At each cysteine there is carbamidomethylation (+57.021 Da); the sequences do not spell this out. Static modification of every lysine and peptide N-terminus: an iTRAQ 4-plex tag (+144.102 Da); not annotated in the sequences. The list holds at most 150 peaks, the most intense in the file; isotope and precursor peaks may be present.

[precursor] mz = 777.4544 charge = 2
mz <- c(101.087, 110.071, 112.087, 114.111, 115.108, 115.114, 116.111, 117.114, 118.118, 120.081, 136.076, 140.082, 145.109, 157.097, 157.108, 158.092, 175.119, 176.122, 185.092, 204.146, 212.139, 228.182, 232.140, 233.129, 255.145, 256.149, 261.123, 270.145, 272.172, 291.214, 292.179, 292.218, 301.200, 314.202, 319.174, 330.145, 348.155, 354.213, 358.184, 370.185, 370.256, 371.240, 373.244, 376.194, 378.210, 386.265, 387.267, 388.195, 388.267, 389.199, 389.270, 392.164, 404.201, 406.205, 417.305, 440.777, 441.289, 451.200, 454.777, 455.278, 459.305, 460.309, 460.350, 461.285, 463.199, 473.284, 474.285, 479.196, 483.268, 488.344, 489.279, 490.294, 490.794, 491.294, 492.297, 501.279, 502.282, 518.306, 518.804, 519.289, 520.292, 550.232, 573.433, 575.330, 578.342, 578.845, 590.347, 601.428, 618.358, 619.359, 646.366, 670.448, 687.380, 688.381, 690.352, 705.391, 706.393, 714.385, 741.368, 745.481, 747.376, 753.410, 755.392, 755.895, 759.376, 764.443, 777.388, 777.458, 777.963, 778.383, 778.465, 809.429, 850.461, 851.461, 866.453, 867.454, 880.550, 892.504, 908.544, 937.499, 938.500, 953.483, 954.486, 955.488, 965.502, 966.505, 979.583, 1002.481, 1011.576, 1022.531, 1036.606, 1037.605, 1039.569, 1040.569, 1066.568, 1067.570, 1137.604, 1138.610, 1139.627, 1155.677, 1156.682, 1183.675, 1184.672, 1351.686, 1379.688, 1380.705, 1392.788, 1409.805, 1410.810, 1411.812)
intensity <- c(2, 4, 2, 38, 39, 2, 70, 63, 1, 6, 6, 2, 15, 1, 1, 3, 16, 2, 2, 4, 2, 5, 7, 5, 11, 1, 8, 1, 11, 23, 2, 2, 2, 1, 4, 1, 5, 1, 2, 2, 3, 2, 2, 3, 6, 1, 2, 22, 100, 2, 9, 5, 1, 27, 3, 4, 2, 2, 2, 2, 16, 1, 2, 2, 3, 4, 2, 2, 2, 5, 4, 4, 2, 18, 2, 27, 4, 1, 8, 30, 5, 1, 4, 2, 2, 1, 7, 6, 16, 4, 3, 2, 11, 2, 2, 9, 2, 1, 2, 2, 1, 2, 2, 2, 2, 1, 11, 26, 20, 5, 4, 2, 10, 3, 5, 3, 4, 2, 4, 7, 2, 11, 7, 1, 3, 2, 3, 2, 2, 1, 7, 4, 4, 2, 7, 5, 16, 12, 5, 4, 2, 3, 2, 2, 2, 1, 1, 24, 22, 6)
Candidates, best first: {"KAISGYAGFVPR": 0.99}
Mods: only the fixed ones
Molecular formula: C67[13C]6H116N18[15N]2O17
Precursor mass error: -1.7 ppm
Intensity explained: 48%
Bonds covered: 11 of 11
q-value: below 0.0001
Protein match: Ciliary microtubule inner protein 2A (Cimip2a, Q9D4K5)
Residues: 216-227
Measured neutral mass: 1552.894 Da
Residues whose order the peaks leave open: none
Assigned peaks: 116.111: tag reporter | 117.114: tag reporter | 115.108: tag reporter | 114.111: tag reporter | 501.279: y(4)-NH3 | 777.458: precursor²⁺ | 777.963: precursor²⁺ isotope | 175.119: y(1) | 1137.604: y(11) | 145.109: cleaved tag | 1138.610: y(11) isotope | 272.172: y(2) | 255.145: y(2)-NH3 | 953.483: y(9) | 518.804: b(8)²⁺ | 954.486: y(9) isotope | 1036.606: b(8) | 1066.568: y(10) | 136.076: imm Y | 120.081: imm F | 601.428: b(3) | 1067.570: y(10) isotope | 866.453: y(8) | 488.344: b(2) | 908.544: b(6) | 778.465: precursor²⁺ 2nd isotope | 880.550: a(6) | 1155.677: a(9) | 490.294: b(7)²⁺ | 1037.605: b(8) isotope | 573.433: a(3) | 502.282: y(4)-NH3 isotope | 417.305: b(1) | 1183.675: b(9) | 867.454: y(8) isotope | 979.583: b(7) | 158.092: y(1)-NH3 | 646.366: y(6) | 1184.672: b(9) isotope | 454.777: b(6)²⁺ | 1156.682: a(9) isotope | 745.481: b(5) | 460.350: a(2) | 371.240: y(3) | 455.278: b(6)²⁺ isotope | 670.448: b(4)-H2O | 575.330: y(5) | 115.114: tag reporter | 809.429: y(7) | 490.794: b(7)²⁺ isotope | 176.122: y(1) isotope | 112.087: imm R-NH3 | 157.108: y(1)-H2O | 118.118: tag reporter isotope | 955.488: y(9) 2nd isotope | 354.213: y(3)-NH3 | 518.306: y(4) | 256.149: y(2)-NH3 isotope

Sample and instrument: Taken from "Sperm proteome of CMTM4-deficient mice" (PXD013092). Origin (species): Mus musculus. Experimental condition: material: sperm; itraq mix: Cmtm4 knockout and wild type. Proteins were cut into peptides with trypsin. Acquired on Q Exactive.